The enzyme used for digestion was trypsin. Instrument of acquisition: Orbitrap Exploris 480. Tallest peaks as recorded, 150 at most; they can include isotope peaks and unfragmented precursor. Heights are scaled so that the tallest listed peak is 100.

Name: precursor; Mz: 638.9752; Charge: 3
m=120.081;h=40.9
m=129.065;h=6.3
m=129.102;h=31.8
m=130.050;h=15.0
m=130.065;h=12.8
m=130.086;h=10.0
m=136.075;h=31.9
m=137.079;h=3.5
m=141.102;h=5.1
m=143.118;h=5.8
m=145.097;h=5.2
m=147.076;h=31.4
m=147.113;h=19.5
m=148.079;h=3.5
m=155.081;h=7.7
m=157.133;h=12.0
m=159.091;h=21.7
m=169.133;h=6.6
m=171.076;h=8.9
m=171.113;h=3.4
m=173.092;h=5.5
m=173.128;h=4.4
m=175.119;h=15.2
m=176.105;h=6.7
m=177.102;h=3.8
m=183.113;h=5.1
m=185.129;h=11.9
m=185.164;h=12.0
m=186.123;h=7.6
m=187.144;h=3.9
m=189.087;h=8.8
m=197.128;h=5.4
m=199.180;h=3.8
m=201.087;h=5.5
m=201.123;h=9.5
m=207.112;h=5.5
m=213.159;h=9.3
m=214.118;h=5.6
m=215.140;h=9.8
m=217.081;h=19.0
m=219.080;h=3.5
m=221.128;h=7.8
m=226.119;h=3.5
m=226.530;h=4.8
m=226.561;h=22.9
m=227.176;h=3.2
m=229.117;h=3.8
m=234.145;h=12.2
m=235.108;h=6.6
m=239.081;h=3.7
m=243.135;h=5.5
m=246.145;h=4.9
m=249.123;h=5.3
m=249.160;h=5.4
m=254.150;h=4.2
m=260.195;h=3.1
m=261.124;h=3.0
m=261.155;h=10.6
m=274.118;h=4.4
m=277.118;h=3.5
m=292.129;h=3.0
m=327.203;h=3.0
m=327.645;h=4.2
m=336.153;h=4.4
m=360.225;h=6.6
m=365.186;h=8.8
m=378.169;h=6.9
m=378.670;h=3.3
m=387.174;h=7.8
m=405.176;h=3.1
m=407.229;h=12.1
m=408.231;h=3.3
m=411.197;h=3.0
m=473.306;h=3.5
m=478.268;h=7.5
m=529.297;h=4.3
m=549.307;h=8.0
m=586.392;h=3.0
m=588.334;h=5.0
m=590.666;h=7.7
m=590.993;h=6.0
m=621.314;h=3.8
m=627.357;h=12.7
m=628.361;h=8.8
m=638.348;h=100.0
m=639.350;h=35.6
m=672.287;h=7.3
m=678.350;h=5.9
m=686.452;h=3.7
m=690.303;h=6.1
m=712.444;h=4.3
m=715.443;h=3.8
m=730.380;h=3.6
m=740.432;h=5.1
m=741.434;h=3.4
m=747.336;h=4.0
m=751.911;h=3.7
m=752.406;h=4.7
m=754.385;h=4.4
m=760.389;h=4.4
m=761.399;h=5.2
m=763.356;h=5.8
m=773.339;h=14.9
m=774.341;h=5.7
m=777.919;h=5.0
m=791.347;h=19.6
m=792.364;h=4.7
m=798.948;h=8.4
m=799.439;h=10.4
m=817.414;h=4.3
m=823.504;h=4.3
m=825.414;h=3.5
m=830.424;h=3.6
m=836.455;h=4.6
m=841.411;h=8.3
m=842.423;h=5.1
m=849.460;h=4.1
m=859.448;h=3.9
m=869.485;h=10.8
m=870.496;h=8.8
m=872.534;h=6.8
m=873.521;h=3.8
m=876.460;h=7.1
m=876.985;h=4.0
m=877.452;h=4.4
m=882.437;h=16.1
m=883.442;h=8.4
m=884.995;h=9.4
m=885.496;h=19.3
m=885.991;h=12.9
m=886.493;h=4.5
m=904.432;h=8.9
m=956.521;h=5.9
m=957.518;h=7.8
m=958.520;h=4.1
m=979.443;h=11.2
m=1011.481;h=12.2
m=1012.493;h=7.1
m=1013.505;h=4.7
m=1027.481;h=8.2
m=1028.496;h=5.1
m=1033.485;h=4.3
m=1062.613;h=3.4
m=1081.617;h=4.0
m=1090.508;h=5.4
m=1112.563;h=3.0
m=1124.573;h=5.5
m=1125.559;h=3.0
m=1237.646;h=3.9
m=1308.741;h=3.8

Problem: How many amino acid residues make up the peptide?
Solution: The peptide is 17 residues long.

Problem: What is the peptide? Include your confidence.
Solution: REDTSTTLEGFEALMSK, 99%

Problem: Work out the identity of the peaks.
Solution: 147.113: y(1) +K; 234.145: y(2) +S; 365.186: y(3) +M; 478.268: y(4) +L; 549.307: y(5) +A; 678.350: y(6) +E; 825.414: y(7) +F; 882.437: y(8) +G; 1011.481: y(9) +E; 1124.573: y(10) +L; 690.303: b(6); 791.347: b(7) +T; 904.432: b(8) +L; 1033.485: b(9) +E; 1090.508: b(10) +G; 129.102: y(1)-H2O; 130.086: y(1)-NH3; 672.287: b(6)-H2O; 773.339: b(7)-H2O; 387.174: b(7)-H2O 2+; 763.356: a(7); 405.176: int(GFEA); 120.081: immonium F; 774.341: b(7)-H2O 13C; 883.442: y(8) 13C; 1012.493: y(9) 13C; 1013.505: y(9) 13C2

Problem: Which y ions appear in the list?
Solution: y1, y2, y3, y4, y5, y6, y7, y8, y9 and y10.

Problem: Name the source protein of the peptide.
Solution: Dehydrogenase (Ferpe_0972, H9UC39), residues 278 to 294.

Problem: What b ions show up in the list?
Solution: b6, b7, b8, b9 and b10.